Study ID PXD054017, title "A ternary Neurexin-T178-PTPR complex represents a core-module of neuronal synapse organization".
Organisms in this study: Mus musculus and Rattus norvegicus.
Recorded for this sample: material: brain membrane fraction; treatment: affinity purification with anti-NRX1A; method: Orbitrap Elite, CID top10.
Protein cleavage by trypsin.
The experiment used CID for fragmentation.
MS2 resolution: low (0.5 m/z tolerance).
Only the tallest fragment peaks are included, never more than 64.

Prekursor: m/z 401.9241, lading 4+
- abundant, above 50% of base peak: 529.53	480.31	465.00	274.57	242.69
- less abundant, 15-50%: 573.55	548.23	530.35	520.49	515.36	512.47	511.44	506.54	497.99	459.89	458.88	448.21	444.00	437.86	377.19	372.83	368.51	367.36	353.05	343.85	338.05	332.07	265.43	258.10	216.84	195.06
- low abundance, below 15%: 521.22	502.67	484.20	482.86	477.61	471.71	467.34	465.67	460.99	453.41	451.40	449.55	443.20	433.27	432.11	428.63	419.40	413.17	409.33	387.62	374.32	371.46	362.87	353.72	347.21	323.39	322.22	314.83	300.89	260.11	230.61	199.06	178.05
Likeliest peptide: GHQHSVC(cam)NHPEM(ox)R
Match probability: 99%
Chemical formula: C63H97N25O21S2 | Precursor error: -3.7 ppm | Intensity explained: 25% | Cleavages seen: 5 of 12 | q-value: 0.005 | Observed mass: 1603.667 Da | Order not fixed by the main ion series: G1-H2, Q3-H4, S5-V6, C7-H9, P10-E11, M12-R13
Matched peaks: 322.22 (y2), 548.23 (y4), 480.31 (y7++), 573.55 (y9++), 195.06 (b2), 230.61 (b4++), 274.57 (y4++ or b5++), 529.53 (b9++ or y8++)